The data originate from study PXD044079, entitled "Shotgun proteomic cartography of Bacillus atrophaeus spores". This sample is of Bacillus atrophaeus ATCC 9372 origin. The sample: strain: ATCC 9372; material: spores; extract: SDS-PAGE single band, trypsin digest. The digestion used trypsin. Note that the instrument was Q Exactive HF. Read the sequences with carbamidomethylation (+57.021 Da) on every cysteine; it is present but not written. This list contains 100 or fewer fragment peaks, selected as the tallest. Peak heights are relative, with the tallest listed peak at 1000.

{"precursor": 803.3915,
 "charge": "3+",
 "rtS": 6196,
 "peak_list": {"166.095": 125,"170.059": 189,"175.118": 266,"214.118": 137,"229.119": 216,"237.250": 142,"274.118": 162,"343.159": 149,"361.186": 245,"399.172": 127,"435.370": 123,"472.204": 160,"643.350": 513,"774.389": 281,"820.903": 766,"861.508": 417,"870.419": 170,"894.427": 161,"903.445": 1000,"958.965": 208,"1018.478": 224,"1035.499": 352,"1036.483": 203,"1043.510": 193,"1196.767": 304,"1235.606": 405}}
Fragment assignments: 175.118 [y1] | 643.350 [y5] | 774.389 [y6] | 1035.499 [y8] | 1235.606 [y10] | 903.445 [y16 2+] | 1018.478 [y18 2+] | 894.427 [y16-H2O 2+] | 958.965 [y17-H2O 2+] | 274.118 [internal SW] | 472.204 [internal PTGTD]
Best match: VSWTEPTGTDVSLNFMPNEKR, probability 90%
Elemental formula: C105H162N28O35S | Monoisotopic mass: 2407.1478 Da | Precursor mass error: +2.0 ppm | Share of listed intensity explained: 52% | Bond coverage: 7 of 20 | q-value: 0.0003 | Taxon: Bacillus atrophaeus | Order not fixed by the main ion series: V1-W3, T4-E5, P6-V11, S12-L13, N14-F15, P17-K20